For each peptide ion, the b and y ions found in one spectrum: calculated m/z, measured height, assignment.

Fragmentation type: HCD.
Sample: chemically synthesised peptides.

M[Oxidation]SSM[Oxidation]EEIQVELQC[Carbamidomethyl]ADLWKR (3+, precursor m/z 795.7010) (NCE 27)
175.1190 22 y1+
235.0747 64 b2+
301.6923 4 y4++
303.2139 13 y2+
322.1067 9 b3+
394.7243 4 y6++
469.1421 8 b4+
474.7396 15 y7++
489.2932 17 y3+
538.7689 10 y8++
595.3110 27 y9++
598.1848 9 b5+
602.3773 27 y4+
659.8323 29 y10++
709.3665 31 y11++
717.4042 22 y5+
727.2273 23 b6+
773.3958 50 y12++
788.4413 29 y6+
829.9378 55 y13++
840.3114 16 b7+
894.4591 41 y14++
948.4720 65 y7+
958.9803 63 y15++
968.3699 25 b8+
1032.4980 34 y16++
1076.0140 54 y17++
1076.5305 100 y8+
1119.5302 23 y18++
1189.6146 35 y9+
1196.4810 8 b10+
1309.5651 3 b11+
1318.6572 39 y10+
1417.7256 14 y11+
1545.7842 9 y12+

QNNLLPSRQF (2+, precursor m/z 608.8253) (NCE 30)
166.0863 7 y1+
243.1088 8 b2+
317.6690 2 y5++
357.1517 8 b3+
450.2459 1 y3+
470.2358 9 b4+
526.2858 3 b9++
537.2780 3 y4+
583.3198 3 b5+
634.3307 100 y5+
747.4148 27 y6+
767.4046 3 b7+
860.4988 8 y7+
974.5418 9 y8+
1088.5847 2 y9+

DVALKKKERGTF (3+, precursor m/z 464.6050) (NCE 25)
215.1026 11 b2+
286.1397 2 b3+
369.2007 1 y6++
433.2481 1 y7++
497.2956 5 y8++
553.8376 11 y9++
589.3562 100 y10++
609.2991 1 y5+
737.3940 1 y6+
865.4890 1 y7+

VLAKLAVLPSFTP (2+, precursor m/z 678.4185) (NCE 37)
116.0706 100 y1+
213.1598 23 b2+
217.1183 64 y2+
284.1969 24 b3+
404.7864 2 b8++
412.2918 18 b4+
451.2187 2 y4+
453.3128 1 b9++
525.3759 38 b5+
548.2715 18 y5+
596.4130 46 b6+
661.3555 4 y6+
695.4814 46 b7+
808.5655 48 b8+
992.6503 10 b10+
1139.7188 3 b11+
1240.7664 1 b12+

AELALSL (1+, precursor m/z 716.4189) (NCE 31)
132.1019 1 y1+
201.0870 41 b2+
219.1339 17 y2+
314.1711 100 b3+
332.2180 4 y3+
385.2082 68 b4+
498.2922 6 b5+
585.3243 3 b6+

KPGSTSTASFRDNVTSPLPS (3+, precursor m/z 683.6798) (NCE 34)
203.1026 100 y2+
226.1550 4 b2+
618.3044 1 b12++
659.3359 1 b7+
675.3259 9 b13++
724.8600 5 b14++
775.3839 5 b15++
818.8999 16 b16++
867.4263 9 b17++
923.9683 15 b18++

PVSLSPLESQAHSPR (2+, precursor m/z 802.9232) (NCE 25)
197.1284 13 b2+
272.1717 8 y2+
284.1605 20 b3+
359.2037 16 y3+
397.2445 11 b4+
484.2766 30 b5+
496.2627 5 y4+
561.2885 18 y10++
567.2997 5 y5+
581.3293 2 b6+
604.8046 12 y11++
661.3466 6 y12++
695.3583 3 y6+
704.8626 46 y13++
754.3968 9 y14++
782.3904 14 y7+
823.4560 4 b8+
911.4330 8 y8+
1024.5171 4 y9+
1109.5837 3 b11+
1121.5698 100 y10+
1208.6018 42 y11+
1246.6426 11 b12+
1321.6859 8 y12+
1333.6747 7 b13+
1408.7179 21 y13+

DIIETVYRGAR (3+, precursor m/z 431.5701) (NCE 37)
175.1190 28 y1+
229.1183 13 b2+
230.1430 1 y4++
246.1561 1 y2+
303.1775 13 y3+
311.6746 4 y5++
361.2088 7 y6++
411.7327 49 y7++
476.2540 61 y8++
532.7960 100 y9++
622.3420 4 y5+
721.4104 2 y6+
822.4581 4 y7+
951.5007 2 y8+

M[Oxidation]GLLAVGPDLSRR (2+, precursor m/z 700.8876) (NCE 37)
175.1190 100 y1+
205.0641 55 b2+
318.1482 95 b3+
331.2201 5 y2+
372.2116 10 y6++
400.7223 29 y7++
418.2521 6 y3+
431.2323 13 b4+
450.2565 22 y8++
485.7751 18 y9++
502.2694 11 b5+
531.3362 67 y4+
542.3171 23 y10++
598.8591 10 y11++
627.3699 42 y12++
646.3631 6 y5+
743.4158 23 y6+
800.4373 43 y7+
899.5057 27 y8+
970.5428 28 y9+
1083.6270 13 y10+

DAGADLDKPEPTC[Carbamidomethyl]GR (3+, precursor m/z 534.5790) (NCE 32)
175.1190 1 y1+
187.0713 33 b2+
232.1404 1 y2+
244.0928 45 b3+
295.6394 6 y5++
315.1299 5 b4+
392.1711 3 y3+
408.6871 7 y7++
430.1569 2 b5+
472.7346 19 y8++
493.2188 4 y4+
530.2480 9 y9++
586.7900 16 y10++
590.2715 36 y5+
644.3035 33 y11++
679.8221 12 y12++
708.3328 69 y13++
719.3141 5 y6+
816.3669 100 y7+
944.4619 6 y8+
1059.4888 6 y9+

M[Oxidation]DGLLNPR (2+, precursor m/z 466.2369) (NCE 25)
175.1190 5 y1+
263.0696 56 b2+
272.1717 58 y2+
320.0911 31 b3+
386.2146 70 y3+
433.1751 27 b4+
499.2987 100 y4+
546.2592 8 b5+
612.3828 23 y5+
660.3021 7 b6+
669.4042 80 y6+
784.4312 29 y7+